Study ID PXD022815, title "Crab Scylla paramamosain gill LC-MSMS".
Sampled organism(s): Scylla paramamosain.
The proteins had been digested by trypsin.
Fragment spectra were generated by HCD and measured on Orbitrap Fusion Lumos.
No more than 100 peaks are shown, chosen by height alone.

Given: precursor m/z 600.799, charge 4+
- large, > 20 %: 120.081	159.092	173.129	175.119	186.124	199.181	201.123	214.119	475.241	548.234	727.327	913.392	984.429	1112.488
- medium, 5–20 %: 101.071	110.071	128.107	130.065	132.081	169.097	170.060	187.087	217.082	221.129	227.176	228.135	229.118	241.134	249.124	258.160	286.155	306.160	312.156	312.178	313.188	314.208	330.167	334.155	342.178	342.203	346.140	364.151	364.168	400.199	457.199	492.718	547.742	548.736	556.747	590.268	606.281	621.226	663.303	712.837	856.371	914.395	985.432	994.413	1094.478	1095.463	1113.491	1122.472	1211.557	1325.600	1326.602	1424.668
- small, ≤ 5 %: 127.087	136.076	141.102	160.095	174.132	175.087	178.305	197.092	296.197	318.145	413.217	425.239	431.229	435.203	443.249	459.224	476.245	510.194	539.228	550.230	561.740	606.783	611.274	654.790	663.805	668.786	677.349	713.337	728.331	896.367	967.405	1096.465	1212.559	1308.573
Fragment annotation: y1 +R 175.119, y2 +H 312.178, y3 +Y 475.241, y4 +D 590.268, y5 +H 727.327, y5++ 364.168, y6 +E 856.371, y7 +G 913.392, y7++ 457.199, y8 +A 984.429, y8++ 492.718, y9 +Q 1112.488, y9++ 556.747, y10 +V 1211.557, y10++ 606.281, y11 +N 1325.600, y11++ 663.303, y12 +V 1424.668, y12++ 712.837, b2 +SI 201.123, b3 +L 314.208, y7-NH3 896.367, y8-NH3 967.405, y9-H2O 1094.478, y9-NH3 1095.463, y9-H2O++ 547.742, y9-NH3++ 548.234, y11-NH3 1308.573, y11-NH3++ 654.790, b3-H2O 296.197, a2 173.129, internal-VN-CO 186.124, internal-IL-CO 199.181, internal-VN 214.119, internal-DT 217.082, internal-TF-CO 221.129, internal-IL 227.176, internal-VQ 228.135, internal-LD 229.118, internal-TF 249.124, internal-WV-CO 258.160, internal-WV 286.155, internal-FW-CO 306.160, internal-LDT-H2O 312.156, internal-VNV 313.188, internal-LDT 330.167, internal-FW 334.155, internal-NVQ 342.178, internal-LLD 342.203, internal-DTF-H2O 346.140, internal-DTF 364.151, internal-WVN 400.199, internal-NVQA 413.217, internal-TFW 435.203, internal-LLDT 443.249, internal-DTFW 550.230, immonium Q 101.071, immonium H 110.071, immonium F 120.081, immonium Y 136.076, immonium W 159.092, immonium W 13C 160.095, a2 13C 174.132, y3 13C 476.245, y9-NH3++ 13C 548.736, y10++ 13C 606.783, y11++ 13C 663.805, y12++ 13C 713.337, y5 13C 728.331, y7 13C 914.395, y8 13C 985.432, y9-NH3 13C 1096.465, y9 13C 1113.491, y10 13C 1212.559, y11 13C 1326.602
Putative peptide: SILLDTFWVNVQAGEHDYHR, probability 99%
Modifications: none | Elemental formula: C109H158N30O32 | Theoretical neutral mass: 2399.1658 Da | Explained intensity: 89% | Cleavages seen: 14 of 19 | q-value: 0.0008 | Cleavage: one end was not made by the enzyme | Order not shown by the fragments: S1-I2, L4-W8